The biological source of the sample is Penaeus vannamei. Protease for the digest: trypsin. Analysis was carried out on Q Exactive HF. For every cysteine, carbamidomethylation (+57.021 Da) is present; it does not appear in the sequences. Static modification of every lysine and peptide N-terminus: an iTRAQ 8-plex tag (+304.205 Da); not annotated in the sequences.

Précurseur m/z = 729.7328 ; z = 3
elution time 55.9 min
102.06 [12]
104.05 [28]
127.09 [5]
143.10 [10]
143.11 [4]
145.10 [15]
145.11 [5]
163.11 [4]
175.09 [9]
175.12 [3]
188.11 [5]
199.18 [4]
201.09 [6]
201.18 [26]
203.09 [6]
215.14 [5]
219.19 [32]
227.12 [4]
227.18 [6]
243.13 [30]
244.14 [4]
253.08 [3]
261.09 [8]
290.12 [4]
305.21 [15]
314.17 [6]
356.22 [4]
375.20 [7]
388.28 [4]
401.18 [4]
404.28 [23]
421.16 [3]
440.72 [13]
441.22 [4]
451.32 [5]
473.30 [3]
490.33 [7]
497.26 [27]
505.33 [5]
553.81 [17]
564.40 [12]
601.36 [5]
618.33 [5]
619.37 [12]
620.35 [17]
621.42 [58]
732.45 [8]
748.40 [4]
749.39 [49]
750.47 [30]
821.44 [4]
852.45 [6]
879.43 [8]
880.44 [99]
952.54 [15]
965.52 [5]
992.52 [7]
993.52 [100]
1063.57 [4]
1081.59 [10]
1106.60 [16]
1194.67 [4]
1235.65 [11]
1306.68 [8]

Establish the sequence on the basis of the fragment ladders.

The precursor m/z of 729.7328 at charge 3+ translates to a neutral mass of 2186.177 Da.

y-ion series, C-terminus onward, starting at 19.018 (water plus a proton):
y2 564.40: +545.38 = maybe K(+304.21) + L/I; order not shown
y3 621.42: +57.02 = G
y4 750.47: +129.05 = E
y6 952.54: +202.07 = maybe A + M, or D + S; order not shown
y7 1081.59: +129.05 = E
y8 1194.67: +113.08 = L/I
Spacing between the final y ion and MH+: 992.51 = residues not identified by this step

b series, N-terminal residue first, counted from a proton (1.007):
b1 404.28: +403.27 = V with the terminal +304.21
b2 505.33: +101.05 = T
b3 620.35: +115.02 = D
b4 749.39: +129.04 = E
b5 880.44: +131.05 = M
b6 993.52: +113.08 = L/I
b7 1106.60: +113.08 = L/I
b8 1235.65: +129.05 = E
b9 1306.68: +71.03 = A

Between the cleavages of b 1306.68 and y 750.47, by the precursor mass: 131.04 = M

The steps fix VTDEMLLEAMEG<gap 545.38>, where a mass stands for residues that they leave open. Leu and Ile weigh the same, so both are written L.

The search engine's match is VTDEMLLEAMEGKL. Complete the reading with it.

545.38 = K(+304.21)L (calculated 545.384)
Calculated mass 2186.179 Da; observed 2186.177 Da.

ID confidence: secure
Peak identities: imm(E) (102.06), imm(M) (104.05), internal AM-CO (175.09), internal LL-CO (199.18), internal EA (201.09), internal AM (203.09), internal LE-CO (215.14), internal LL (227.18), internal LE (243.13), internal EM (261.09), intact tag (305.21), internal LEA (314.17), internal LLE (356.22), b1 (404.28), internal GK (490.33), b2 (505.33), y2 (564.40), internal EGK-H2O (601.36), internal EGK (619.37), b3 (620.35), y3 (621.42), y4-H2O (732.45), b4 (749.39), y4 (750.47), a5 (852.45), b5 (880.44), y6 (952.54), a6 (965.52), b6 (993.52), y7-H2O (1063.57), y7 (1081.59), b7 (1106.60), y8 (1194.67), b8 (1235.65), b9 (1306.68)